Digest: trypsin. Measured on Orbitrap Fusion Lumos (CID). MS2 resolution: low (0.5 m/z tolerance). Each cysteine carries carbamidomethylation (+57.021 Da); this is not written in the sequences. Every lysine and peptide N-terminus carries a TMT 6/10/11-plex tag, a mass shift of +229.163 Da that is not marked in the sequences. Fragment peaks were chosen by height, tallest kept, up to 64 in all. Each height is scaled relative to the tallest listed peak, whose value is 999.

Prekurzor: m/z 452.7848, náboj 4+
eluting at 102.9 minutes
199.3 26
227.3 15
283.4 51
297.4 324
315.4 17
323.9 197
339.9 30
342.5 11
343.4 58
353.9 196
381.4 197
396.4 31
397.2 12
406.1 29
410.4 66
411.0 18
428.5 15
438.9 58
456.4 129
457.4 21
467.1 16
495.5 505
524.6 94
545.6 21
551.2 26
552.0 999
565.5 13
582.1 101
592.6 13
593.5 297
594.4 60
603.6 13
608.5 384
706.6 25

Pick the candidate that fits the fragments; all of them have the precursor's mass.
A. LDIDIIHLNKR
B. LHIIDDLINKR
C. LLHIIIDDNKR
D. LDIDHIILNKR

Option C, LLHIIIDDNKR. Matching b and y ions: 4 for A, 12 for B, 18 for C and 4 for D.

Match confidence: secure
Peak identities: 297.4 b3(2+), 323.9 y3(2+), 343.4 b1, 353.9 b4(2+), 381.4 y4(2+), 406.1 y8(3+), 410.4 b5(2+), 438.9 y5(2+), 456.4 b2, 457.4 b2 13C, 495.5 y6(2+), 524.6 b7(2+), 552.0 y7(2+), 582.1 b8(2+), 593.5 b3, 594.4 b3 13C, 608.5 y8(2+), 706.6 b4